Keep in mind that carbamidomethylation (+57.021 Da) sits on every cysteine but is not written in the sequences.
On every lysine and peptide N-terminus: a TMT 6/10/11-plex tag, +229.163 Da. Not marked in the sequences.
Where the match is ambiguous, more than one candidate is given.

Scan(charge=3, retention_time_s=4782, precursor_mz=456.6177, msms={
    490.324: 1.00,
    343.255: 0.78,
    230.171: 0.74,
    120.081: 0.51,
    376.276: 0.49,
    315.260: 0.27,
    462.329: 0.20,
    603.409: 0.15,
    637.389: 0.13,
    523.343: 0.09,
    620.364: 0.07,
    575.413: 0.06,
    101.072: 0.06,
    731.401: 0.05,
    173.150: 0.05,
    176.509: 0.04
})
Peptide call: LFLQNFK
Confidence in the match: 99%
Not ruled out: n/a
Monoisotopic mass: 1366.8379 Da | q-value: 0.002
What each peak is:
490.324 b2+
343.255 b1+
230.171 tag ion
120.081 immonium F
376.276 y1+
315.260 a1+
462.329 a2+
603.409 b3+
637.389 y3+
523.343 y2+
620.364 y3-NH3+
575.413 a3+
101.072 immonium Q

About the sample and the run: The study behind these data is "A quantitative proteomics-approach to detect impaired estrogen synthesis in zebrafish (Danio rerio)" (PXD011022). Sample origin: Danio rerio. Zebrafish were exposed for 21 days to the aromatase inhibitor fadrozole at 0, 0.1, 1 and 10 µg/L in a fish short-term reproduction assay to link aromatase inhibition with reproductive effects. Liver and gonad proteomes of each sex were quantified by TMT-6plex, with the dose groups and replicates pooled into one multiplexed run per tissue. Recorded for this sample: material: testis; time: 21 days exposure. Proteolytic enzyme: trypsin. Data were collected on Q Exactive.